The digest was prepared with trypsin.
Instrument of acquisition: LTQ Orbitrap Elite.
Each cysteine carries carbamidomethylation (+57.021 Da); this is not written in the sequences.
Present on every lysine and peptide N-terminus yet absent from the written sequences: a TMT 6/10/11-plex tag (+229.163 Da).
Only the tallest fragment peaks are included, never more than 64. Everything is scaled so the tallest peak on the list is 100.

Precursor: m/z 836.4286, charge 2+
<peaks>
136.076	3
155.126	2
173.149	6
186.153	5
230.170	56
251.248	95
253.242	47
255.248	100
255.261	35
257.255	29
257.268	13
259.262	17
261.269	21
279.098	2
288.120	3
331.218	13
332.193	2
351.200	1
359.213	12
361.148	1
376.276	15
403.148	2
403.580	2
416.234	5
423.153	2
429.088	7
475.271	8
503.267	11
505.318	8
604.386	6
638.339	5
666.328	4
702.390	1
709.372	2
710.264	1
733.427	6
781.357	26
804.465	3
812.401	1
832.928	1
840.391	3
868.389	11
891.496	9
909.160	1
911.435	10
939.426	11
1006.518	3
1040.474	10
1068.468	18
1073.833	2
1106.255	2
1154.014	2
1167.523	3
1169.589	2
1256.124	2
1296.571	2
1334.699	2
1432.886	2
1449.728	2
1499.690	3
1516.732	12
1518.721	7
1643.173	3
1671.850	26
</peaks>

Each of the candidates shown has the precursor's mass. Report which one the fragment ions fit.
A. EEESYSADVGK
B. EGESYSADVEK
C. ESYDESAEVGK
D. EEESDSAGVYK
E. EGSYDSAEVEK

The answer is E. Ion types: b and y; matched: 3 for A, 8 for B, 3 for C, 3 for D and 17 for E.

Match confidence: 99%
Fragment annotation: 136.076 [imm Y] | 230.170 [tag ion] | 288.120 [SAE internal] | 331.218 [a1] | 359.213 [b1] | 376.276 [y1] | 403.148 [DSAE internal] | 416.234 [b2] | 423.153 [GSYD internal] | 475.271 [a3] | 503.267 [b3] | 505.318 [y2] | 604.386 [y3] | 638.339 [a4] | 666.328 [b4] | 733.427 [y4] | 781.357 [b5] | 804.465 [y5] | 840.391 [a6] | 868.389 [b6] | 891.496 [y6] | 911.435 [a7] | 939.426 [b7] | 1006.518 [y7] | 1040.474 [a8] | 1068.468 [b8] | 1169.589 [y8] | 1296.571 [b10] | 1671.850 [prec]